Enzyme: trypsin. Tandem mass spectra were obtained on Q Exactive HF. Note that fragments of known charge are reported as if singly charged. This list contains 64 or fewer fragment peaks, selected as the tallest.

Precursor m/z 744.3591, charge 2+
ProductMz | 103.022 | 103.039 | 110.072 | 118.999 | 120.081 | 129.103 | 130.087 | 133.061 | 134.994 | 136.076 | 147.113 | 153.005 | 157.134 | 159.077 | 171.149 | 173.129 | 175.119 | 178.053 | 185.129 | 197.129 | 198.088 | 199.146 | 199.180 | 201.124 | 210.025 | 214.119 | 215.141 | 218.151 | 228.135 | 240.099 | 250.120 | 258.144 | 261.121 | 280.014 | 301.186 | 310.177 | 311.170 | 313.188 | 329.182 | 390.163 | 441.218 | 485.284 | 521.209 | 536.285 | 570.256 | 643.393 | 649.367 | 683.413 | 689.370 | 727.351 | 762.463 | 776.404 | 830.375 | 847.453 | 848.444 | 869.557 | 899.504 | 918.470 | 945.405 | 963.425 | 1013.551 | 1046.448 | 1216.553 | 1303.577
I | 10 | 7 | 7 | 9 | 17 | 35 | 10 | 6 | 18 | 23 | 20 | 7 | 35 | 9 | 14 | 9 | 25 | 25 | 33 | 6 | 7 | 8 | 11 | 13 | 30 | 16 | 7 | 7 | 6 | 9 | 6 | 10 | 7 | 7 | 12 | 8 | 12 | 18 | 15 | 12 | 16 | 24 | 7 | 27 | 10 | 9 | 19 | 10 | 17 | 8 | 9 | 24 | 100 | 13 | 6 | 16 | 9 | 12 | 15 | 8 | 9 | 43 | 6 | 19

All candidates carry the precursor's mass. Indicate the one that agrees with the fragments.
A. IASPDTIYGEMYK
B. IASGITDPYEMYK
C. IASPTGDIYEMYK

Option: B; peptide: IASGITDPYEMYK. Looking at matched b and y ions, we get 8 for A, 12 for B and 8 for C.

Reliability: very strong, 99%
What each peak is: y1-H2O 129.103, y1-NH3 130.087, imm(Y) 136.076, y1 147.113, a2 157.134, b2 185.129, internal SGI 258.144, a4 301.186, y2 310.177, b4-H2O 311.170, b4 329.182, y3 441.218, internal PYEM 521.209, y4 570.256, y6 830.375, b9 918.470, y7 945.405, y8 1046.448, y10 1216.553, y11 1303.577